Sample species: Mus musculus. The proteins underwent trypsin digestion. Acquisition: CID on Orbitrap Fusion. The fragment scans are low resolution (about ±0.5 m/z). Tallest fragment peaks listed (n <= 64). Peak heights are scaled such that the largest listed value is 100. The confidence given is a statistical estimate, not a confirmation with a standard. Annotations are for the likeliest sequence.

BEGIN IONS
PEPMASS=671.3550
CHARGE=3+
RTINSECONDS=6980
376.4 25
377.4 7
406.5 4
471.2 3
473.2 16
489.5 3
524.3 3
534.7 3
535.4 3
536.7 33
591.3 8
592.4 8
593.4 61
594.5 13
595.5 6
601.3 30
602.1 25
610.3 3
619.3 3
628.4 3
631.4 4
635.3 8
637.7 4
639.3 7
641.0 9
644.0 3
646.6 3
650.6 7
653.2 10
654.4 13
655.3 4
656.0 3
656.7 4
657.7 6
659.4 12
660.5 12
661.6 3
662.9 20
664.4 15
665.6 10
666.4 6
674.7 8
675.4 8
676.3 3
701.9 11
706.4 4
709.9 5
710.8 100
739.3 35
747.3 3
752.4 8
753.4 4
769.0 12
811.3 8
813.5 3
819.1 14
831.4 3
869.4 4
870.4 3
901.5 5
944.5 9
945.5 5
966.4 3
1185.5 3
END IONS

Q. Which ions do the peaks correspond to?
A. 376.4: y1 +K(+229.16) | 593.4: y3 +GC(+57.02) | 664.4: y4 +A | 811.3: y5 +F | 591.3: y8²⁺ +IQE | 831.4: b6 | 944.5: b7 +I | 473.2: b7²⁺ | 536.7: b8²⁺ +Q | 601.3: b9²⁺ +E | 674.7: b10²⁺ +F | 710.8: b11²⁺ +A | 739.3: b12²⁺ +G | 819.1: b13²⁺ +C(+57.02) | 813.5: b6-H2O | 377.4: y1 iso1 | 594.5: y3 iso1 | 945.5: b7 iso1

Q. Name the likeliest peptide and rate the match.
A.
- (+229.16)-AITSDNIQEFAGC(+57.02)K(+229.16) (near certain)

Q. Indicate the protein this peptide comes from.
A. Receptor tyrosine-protein kinase erbB-2 (Erbb2, P70424), residues 356 to 369.

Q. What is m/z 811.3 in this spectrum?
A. m/z 811.3 is y5: the last 5 residues (FAGCK), charge 1+.